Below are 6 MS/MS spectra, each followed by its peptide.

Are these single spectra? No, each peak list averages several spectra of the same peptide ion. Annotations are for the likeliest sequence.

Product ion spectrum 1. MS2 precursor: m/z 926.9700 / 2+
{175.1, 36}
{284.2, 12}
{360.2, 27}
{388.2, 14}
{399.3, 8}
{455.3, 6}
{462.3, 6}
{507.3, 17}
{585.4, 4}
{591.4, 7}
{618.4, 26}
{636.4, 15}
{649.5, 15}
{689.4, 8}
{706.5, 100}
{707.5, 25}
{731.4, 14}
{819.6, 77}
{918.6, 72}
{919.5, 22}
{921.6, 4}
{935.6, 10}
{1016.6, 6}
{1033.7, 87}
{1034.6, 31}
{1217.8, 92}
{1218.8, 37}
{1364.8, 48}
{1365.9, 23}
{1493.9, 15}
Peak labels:
175.1 y1 +R
649.5 y5
706.5 y6 +G
819.6 y7 +L
918.6 y8 +V
1033.7 y9 +D
1217.8 y11 +IA
1364.8 y12 +F
1493.9 y13 +E
360.2 b3 +ETE
636.4 b5 +EF
935.6 b8 +IAD
689.4 y6-NH3
618.4 b5-H2O
731.4 b6-H2O
707.5 y6 M+1
919.5 y8 M+1
1218.8 y11 M+1
1365.9 y12 M+1
Plausible peptides: {"ETEEFIADVLGVEVFR": "99%"}
Molecular formula: C84H129N19O28
Order taken from the database: E1-E3, I6-A7, V12-F15

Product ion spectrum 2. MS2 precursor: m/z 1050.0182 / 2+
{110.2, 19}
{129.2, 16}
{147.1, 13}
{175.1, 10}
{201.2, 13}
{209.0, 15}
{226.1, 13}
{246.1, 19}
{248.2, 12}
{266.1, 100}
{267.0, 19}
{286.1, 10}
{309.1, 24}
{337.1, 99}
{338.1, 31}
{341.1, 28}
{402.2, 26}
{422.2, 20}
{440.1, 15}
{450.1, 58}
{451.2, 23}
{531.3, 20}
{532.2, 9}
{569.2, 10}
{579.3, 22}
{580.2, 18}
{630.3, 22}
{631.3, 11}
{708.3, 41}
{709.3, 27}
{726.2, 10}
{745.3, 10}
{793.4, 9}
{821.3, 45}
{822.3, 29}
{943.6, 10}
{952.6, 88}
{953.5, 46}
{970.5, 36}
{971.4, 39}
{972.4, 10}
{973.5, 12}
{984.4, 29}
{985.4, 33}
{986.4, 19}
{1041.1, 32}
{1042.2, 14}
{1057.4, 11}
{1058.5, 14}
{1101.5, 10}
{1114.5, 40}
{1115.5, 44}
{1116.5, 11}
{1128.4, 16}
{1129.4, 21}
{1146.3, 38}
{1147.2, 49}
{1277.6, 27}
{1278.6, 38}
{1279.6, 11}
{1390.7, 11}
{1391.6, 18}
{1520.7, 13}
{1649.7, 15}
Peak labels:
147.1 y1 +K
246.1 y2 +V
402.2 y4 +GV
531.3 y5 +E
630.3 y6 +V
745.3 y7 +D
971.4 y9 +PQ[+0.9840]
1058.5 y10 +S
1115.5 y11 +G
1278.6 y12 +Y
1391.6 y13 +L
1520.7 y14 +E
1649.7 y15 +E
266.1 b3 +AGH
337.1 b4 +A
450.1 b5 +I
579.3 b6 +E
708.3 b7 +E
821.3 b8 +L
984.4 b9 +Y
1128.4 b11 +GS
309.1 a4
422.2 a5
793.4 a8
1041.1 parent-H2O^2+
451.2 b5 M+1
532.2 y5 M+1
631.3 y6 M+1
822.3 b8 M+1
972.4 y9 M+1
1116.5 y11 M+1
1279.6 y12 M+1
Plausible peptides: {"AGHAIEELYGSPQ[+0.9840]DVEGVVK": "99%"}
Molecular formula: C92H143N23O33
Order taken from the database: A1-H3, P12-Q13, G17-V18

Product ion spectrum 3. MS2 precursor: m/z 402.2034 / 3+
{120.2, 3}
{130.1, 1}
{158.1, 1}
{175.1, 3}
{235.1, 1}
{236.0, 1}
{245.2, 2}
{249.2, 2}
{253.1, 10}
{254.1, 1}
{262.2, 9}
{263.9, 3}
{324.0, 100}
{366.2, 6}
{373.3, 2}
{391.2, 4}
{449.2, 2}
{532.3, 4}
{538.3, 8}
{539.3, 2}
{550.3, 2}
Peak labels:
175.1 y1 +R
262.2 y2 +S
391.2 y3 +E
538.3 y4 +F
253.1 b2 +DH
366.2 b3 +L
550.3 b5-H2O
120.2 Imm-F
539.3 y4 M+1
Plausible peptides: {"DHLTTVFESR": "99%"}
Molecular formula: C52H81N15O18
Order taken from the database: D1-H2, T4-V6

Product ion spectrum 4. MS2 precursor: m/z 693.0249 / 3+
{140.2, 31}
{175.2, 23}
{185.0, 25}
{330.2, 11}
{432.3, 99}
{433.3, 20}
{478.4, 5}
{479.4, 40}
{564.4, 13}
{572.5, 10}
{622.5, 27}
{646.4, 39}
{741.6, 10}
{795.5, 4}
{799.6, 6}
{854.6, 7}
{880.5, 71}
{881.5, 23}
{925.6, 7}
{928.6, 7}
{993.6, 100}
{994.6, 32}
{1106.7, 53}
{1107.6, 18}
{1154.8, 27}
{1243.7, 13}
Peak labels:
175.2 y1 +R
432.3 y4 +GAE
646.4 y6 +VN[+0.9840]
880.5 y8 +SF
993.6 y9 +L
1106.7 y10 +I
1243.7 y11 +H
622.5 y11^2+
433.3 y4 M+1
881.5 y8 M+1
994.6 y9 M+1
1107.6 y10 M+1
Plausible peptides: {"ETYVLDLHILSFVN[+0.9840]GAER": "90%"}
Molecular formula: C94H145N23O30
Order taken from the database: E1-L7, S11-F12, V13-N14, G15-E17

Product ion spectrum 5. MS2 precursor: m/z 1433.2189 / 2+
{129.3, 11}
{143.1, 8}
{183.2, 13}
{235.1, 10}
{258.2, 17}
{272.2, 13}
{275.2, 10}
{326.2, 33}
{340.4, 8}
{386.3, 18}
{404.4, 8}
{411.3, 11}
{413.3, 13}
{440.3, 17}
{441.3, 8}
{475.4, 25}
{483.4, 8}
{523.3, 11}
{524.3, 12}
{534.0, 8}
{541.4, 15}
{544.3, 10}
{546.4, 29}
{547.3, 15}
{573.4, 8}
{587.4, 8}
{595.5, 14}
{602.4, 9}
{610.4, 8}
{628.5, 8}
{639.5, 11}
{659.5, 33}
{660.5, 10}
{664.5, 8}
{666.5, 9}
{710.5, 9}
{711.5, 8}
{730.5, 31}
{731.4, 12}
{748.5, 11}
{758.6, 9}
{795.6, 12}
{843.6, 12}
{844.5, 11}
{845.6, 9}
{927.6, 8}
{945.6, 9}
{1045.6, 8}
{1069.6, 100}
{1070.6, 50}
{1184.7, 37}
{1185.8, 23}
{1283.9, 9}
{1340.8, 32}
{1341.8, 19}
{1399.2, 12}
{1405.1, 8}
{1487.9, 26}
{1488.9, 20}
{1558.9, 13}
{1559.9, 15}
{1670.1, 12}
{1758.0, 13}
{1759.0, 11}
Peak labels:
275.2 y2 +QK
404.4 y3 +E
475.4 y4 +A
546.4 y5 +A
659.5 y6 +L
730.5 y7 +A
843.6 y8 +L
1069.6 y10 +PE
1184.7 y11 +D
1283.9 y12 +V
1340.8 y13 +G
1487.9 y14 +F
1558.9 y15 +A
1758.0 y17 +AQ
844.5 b8
945.6 b9 +T
258.2 y2-NH3
386.3 y3-H2O
927.6 b9-H2O
143.1 a2
587.4 a6
660.5 y6 M+1
731.4 y7 M+1
1070.6 y10 M+1
1185.8 y11 M+1
1341.8 y13 M+1
1488.9 y14 M+1
1559.9 y15 M+1
1759.0 y17 M+1
Plausible peptides: {"AVFSPIDNTYAQAFGVDPELALAAEQK": "99%"}
Molecular formula: C130H197N31O42
Order taken from the database: A1-N8, A11-Q12, P18-E19, Q26-K27

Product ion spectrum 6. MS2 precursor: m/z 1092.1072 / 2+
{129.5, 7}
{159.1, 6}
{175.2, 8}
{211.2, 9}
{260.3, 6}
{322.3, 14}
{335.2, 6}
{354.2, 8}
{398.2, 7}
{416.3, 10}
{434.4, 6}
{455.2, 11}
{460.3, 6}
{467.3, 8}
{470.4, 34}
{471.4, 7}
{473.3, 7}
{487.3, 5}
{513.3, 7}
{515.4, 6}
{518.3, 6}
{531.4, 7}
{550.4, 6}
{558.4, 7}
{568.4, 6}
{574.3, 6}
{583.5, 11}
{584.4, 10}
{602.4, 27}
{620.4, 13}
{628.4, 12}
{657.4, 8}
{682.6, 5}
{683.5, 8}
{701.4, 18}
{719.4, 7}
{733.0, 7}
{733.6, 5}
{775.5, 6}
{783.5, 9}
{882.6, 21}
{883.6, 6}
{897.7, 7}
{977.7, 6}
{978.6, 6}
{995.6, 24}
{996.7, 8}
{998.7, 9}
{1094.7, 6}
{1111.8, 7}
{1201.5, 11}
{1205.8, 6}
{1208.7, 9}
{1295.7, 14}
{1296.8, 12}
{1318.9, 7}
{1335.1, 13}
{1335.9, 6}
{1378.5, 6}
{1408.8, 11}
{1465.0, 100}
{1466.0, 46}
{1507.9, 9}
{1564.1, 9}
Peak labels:
260.3 y2 +IK
470.4 y4 +PL
583.5 y5 +L
682.6 y6 +V
897.7 y8 +SQ
998.7 y9 +T
1111.8 y10 +L
1465.0 y14
733.0 y14^2+
1564.1 y15 +V
416.3 b5
473.3 b6 +G
620.4 b7 +F
719.4 b8 +V
1094.7 y10-NH3
398.2 b5-H2O
455.2 b6-H2O
602.4 b7-H2O
701.4 b8-H2O
159.1 a2
471.4 y4 M+1
1466.0 y14 M+1
Plausible peptides: {"DAAGTGFVPAGQLTSQVLPLIK": "99%"}
Molecular formula: C99H163N25O30
Order taken from the database: D1-T5, P9-Q12, S15-Q16, P19-L20, I21-K22

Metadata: Derived from Zea mays. Dissociation method: HCD. Expect fragment mass errors of up to 0.5 m/z.